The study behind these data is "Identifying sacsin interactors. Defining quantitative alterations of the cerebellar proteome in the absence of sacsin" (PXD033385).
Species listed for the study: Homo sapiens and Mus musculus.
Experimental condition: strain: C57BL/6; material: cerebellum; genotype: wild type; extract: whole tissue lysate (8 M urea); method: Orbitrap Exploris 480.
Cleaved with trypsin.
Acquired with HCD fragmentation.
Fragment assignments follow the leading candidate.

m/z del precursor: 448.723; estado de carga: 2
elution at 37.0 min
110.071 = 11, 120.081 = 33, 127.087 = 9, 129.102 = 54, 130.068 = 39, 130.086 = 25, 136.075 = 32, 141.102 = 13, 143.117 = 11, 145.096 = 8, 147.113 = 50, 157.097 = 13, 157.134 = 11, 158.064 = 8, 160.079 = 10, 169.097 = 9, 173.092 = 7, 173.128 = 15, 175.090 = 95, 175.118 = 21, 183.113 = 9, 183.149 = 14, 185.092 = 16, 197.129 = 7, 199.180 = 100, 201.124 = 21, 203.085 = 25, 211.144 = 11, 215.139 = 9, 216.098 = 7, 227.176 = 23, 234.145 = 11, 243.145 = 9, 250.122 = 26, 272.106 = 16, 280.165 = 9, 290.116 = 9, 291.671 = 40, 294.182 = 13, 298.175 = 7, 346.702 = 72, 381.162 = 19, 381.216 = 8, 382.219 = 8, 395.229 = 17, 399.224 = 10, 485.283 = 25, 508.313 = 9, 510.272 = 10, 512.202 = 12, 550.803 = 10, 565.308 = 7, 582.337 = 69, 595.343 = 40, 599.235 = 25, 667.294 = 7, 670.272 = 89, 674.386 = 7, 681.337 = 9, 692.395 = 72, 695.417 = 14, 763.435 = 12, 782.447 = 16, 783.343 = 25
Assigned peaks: [(147.11, "y1"), (250.12, "y2"), (381.16, "y3"), (512.20, "y4"), (599.24, "y5"), (670.27, "y6"), (227.18, "b2"), (129.10, "y1-H2O"), (130.09, "y1-NH3"), (199.18, "a2"), (272.11, "internal ASM-H2O"), (290.12, "internal ASM")]
Putative IDs: {"LLASMMCK": 0.99}
Explained intensity: 31%; Order taken from the database: none